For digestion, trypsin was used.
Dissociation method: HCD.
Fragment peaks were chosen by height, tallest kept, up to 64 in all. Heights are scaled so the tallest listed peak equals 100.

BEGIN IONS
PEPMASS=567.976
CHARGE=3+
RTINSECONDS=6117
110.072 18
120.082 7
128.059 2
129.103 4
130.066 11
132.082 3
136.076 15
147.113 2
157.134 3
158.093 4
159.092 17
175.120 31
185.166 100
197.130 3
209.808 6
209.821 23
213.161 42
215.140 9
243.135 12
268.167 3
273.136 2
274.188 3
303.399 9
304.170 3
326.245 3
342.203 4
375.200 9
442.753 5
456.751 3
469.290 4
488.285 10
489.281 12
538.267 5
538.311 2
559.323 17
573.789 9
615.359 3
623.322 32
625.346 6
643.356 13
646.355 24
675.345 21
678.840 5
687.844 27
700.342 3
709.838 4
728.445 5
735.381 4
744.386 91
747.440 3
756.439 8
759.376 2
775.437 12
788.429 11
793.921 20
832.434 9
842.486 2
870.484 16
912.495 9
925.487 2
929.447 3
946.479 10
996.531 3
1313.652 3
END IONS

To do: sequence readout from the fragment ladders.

Precursor m/z 567.976 at 3+ works out to 1700.906 Da neutral mass.

y ladder, starting at 19.018 for water plus a proton, read from the C-terminus:
y1 175.120: +156.102 = R
y3 375.200: +200.080 = a gap (could be A + E, in either order)
y4 488.285: +113.085 = L/I
y5 559.323: +71.038 = A
y6 646.355: +87.032 = S
y7 832.434: +186.079 = W
y8 946.479: +114.045 = N
Subtracting the last y ion from MH+: 755.43 = a gap of unknown composition

From the N-terminus, the b series, with one proton (1.007) as its origin:
b? 469.290: +468.283 = a gap of unknown composition
b? 643.356: +174.066 = perhaps S + S
b? 756.439: +113.083 = L/I
b? 870.484: +114.045 = N

The steps fix {468.283}{174.066}LNWSAL{200.080}R, where a mass stands for residues that they leave open. Read L as L or I.

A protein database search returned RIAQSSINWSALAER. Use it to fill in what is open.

RIAQ accounts for the 468.283 gap (calc. 468.281).
SS accounts for the 174.066 gap (calc. 174.064).
AE accounts for the 200.080 gap (calc. 200.080).
Whole peptide: calculated 1700.896 Da, measured 1700.906.

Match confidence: high
Peak identities:
ion	m/z
y_1	175.120
y_6	646.355
imm(W)	159.092
y_5	559.323
b_8	870.484
b_6	643.356
y_4	488.285
y_8	946.479
y_3	375.200
y_7	832.434
b_7	756.439
b_6-H2O	625.346
a_7	728.445
y_1-NH3	158.093
b_4	469.290
a_6	615.359
y_8-NH3	929.447
b_5-H2O	538.311
a_8	842.486